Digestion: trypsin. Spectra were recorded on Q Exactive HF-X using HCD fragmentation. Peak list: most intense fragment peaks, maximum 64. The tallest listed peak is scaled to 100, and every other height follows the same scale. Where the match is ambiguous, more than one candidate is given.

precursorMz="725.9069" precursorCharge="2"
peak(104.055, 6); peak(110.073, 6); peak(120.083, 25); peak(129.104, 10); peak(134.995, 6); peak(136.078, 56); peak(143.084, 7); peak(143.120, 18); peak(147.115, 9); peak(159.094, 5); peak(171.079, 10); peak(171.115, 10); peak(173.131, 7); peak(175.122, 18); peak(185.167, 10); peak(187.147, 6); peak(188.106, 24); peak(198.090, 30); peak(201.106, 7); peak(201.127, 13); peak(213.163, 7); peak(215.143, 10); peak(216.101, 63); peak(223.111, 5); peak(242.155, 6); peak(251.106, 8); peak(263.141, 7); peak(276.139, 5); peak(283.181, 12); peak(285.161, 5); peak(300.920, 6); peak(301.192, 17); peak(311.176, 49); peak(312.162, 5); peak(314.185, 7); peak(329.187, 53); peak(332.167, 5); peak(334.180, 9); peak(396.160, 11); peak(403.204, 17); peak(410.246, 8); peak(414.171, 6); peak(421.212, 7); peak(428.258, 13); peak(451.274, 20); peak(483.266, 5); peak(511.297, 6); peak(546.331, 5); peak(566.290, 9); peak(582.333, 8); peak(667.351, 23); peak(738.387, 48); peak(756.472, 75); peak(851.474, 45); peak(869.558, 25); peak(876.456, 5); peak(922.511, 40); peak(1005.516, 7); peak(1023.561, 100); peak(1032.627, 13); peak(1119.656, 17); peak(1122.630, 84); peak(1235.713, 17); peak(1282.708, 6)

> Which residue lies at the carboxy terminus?
The residue is arginine (R).

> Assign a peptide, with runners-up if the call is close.
NTIVTALATDYIR
Reliability: 0.99

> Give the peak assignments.
136.078 is immonium Y, 173.131 is VT-CO internal, 175.122 is y1, 185.167 is IV-CO internal, 187.147 is TI-CO internal, 188.106 is a2, 198.090 is b2-H2O, 201.127 is VT internal, 213.163 is IV internal, 215.143 is TI internal, 216.101 is b2, 301.192 is a3, 311.176 is b3-H2O, 312.162 is b3-NH3, 329.187 is b3, 410.246 is b4-H2O, 428.258 is b4, 451.274 is y3, 511.297 is b5-H2O, 582.333 is b6-H2O, 667.351 is y5, 738.387 is y6, 851.474 is y7, 922.511 is y8, 1023.561 is y9, 1122.630 is y10, 1235.713 is y11

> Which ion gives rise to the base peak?
You are looking at y9 at m/z 1023.561, which corresponds to the last 9 residues (TALATDYIR), charge 1+.